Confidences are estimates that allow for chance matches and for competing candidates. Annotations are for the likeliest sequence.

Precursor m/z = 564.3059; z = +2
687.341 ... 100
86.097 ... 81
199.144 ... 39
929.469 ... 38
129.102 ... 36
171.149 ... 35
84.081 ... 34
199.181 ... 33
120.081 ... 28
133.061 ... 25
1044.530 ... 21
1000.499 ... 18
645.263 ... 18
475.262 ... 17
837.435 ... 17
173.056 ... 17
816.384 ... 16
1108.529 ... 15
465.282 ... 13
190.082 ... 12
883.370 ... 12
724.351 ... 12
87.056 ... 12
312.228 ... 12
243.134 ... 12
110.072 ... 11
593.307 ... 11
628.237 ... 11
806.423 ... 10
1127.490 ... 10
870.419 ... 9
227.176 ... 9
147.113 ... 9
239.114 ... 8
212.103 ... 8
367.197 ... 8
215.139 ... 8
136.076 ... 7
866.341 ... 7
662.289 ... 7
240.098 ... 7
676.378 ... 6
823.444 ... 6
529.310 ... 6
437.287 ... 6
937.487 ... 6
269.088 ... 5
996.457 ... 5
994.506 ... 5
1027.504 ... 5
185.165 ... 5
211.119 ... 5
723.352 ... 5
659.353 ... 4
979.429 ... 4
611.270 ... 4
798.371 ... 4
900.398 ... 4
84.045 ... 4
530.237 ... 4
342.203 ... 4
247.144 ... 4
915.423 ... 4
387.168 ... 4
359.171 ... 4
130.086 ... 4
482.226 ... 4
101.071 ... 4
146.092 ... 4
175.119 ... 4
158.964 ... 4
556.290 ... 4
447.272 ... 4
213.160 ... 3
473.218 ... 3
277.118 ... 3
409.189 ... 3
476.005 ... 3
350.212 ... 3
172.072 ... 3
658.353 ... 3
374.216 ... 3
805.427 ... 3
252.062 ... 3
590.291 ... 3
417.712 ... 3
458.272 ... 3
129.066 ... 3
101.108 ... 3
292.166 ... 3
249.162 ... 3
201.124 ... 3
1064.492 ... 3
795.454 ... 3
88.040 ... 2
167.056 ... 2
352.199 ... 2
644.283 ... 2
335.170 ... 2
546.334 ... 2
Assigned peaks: 175.119 (y1) | 374.216 (y4) | 475.262 (y5) | 590.291 (y6) | 687.341 (y7) | 816.384 (y8) | 929.469 (y9) | 199.144 (b2) | 312.228 (b3) | 335.170 (y7-H2O(2+)) | 798.371 (y8-H2O) | 171.149 (a2) | 342.203 (internal VLE) | 84.045 (E-H2O immonium) | 86.097 (L/I immonium) | 88.040 (D immonium)
Rank 1: VVLEPDTAAGR (almost certain)
PTMs: none
Elemental formula: C48H82N14O17
Theoretical neutral mass: 1126.5982 Da
Matched intensity: 35%
Backbone bonds with an ion: 7 of 10
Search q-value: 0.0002
Protein match: histidine kinase (NVIE_001040, A0A060HFY7)
Residues: 508-518
Taxon: Nitrososphaera viennensis

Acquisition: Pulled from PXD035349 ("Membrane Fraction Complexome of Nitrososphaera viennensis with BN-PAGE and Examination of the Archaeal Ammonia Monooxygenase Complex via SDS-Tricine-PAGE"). Sample organism: Nitrososphaera viennensis EN76. Experimental condition: strain: EN76; material: membrane fraction; medium: freshwater medium with ammonium chloride and pyruvate; setting: continuous bioreactor culture; extract: n-dodecyl-beta-D-maltoside solubilised membrane proteins, gel bands. The digesting enzyme was trypsin. Spectrometer: Q Exactive HF. These are deconvoluted peaks, so an ion of higher charge, the precursor included, can appear at its 1+ m/z.